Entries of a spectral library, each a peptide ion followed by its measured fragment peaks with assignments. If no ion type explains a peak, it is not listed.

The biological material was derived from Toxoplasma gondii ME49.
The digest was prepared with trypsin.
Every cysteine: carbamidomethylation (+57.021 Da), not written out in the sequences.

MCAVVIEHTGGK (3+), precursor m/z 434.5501
147.113 23 y1
159.077 15 int. TG
171.113 32 int. AV
204.080 12 int. CA-CO
213.160 10 int. VI
232.075 28 int. CA
250.135 21 y5++
264.083 13 a2
270.181 14 int. AVV
292.078 32 b2
331.143 25 int. CAV
362.203 16 y4
371.198 18 y7++
390.869 18 y11+++
420.732 56 y8++
462.184 12 b4
470.266 11 y9++
499.262 25 y5
505.785 32 y10++
521.244 12 b9++
576.794 8 y11-H2O++
585.800 23 y11++
628.304 41 y6
723.379 12 y7-H2O
741.389 55 y7
840.457 100 y8
939.525 23 y9
Confidence: confident, 99%

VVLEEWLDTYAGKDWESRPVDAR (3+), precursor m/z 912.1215
159.092 13 W immonium
171.151 32 a2
199.142 41 b2
246.155 100 y2
372.177 13 int. LEE
558.279 28 y9++
570.312 13 b5
708.349 18 y12++
743.884 17 y13++
801.898 13 b14-NH3++
846.077 29 y21+++
875.925 17 y15++
879.099 16 y22+++
933.443 62 y16++
989.977 73 y17++
1083.022 59 y18++
1138.534 10 y19-H2O++
1147.545 36 y19++
1212.065 56 y20++
1245.104 43 b21++
1268.609 81 y21++
Confidence: confident, 99%

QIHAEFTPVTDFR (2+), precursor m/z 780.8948
175.119 7 y1
209.104 10 int. HA
214.155 8 a2
322.187 75 y2
361.198 17 b3-H2O
362.183 18 b3-NH3
379.208 22 b3
432.237 6 b4-H2O
433.220 11 b4-NH3
450.246 9 b4
561.277 7 b5-H2O
579.289 8 b5
660.323 55 y11++
771.889 100 precursor-H2O++
772.381 50 precursor-NH3++
810.379 8 b7-NH3
835.431 25 y7
982.498 39 y8
1111.543 48 y9
1182.582 45 y10
1221.588 9 b11-H2O
1319.639 27 y11
Confidence: confident, 99%

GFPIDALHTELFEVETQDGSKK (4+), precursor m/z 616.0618
147.112 7 y1
177.104 100 a2
183.148 44 int. PI-CO
205.097 28 b2
211.142 18 int. PI
229.118 7 int. ID
277.120 7 int. FE
326.170 12 int. PID
382.201 17 y7++
397.208 11 int. PIDA
419.262 19 y4
437.717 7 y8-H2O++
446.725 9 y8++
510.292 6 int. PIDAL
534.289 25 y5
645.320 6 y6-NH3
647.352 7 int. PIDALH
662.347 20 y6
683.003 25 y18+++
683.341 38 y18+++ isotope
720.700 18 y19+++
753.051 69 y20+++
763.395 44 y7
805.900 14 y14++
874.429 24 y15++
892.438 37 y8
930.973 7 y16++
991.507 29 y9
1024.005 30 y18++
1080.545 6 y19++
1081.047 9 y19++ isotope
1120.549 13 y10
Confidence: confident, 99%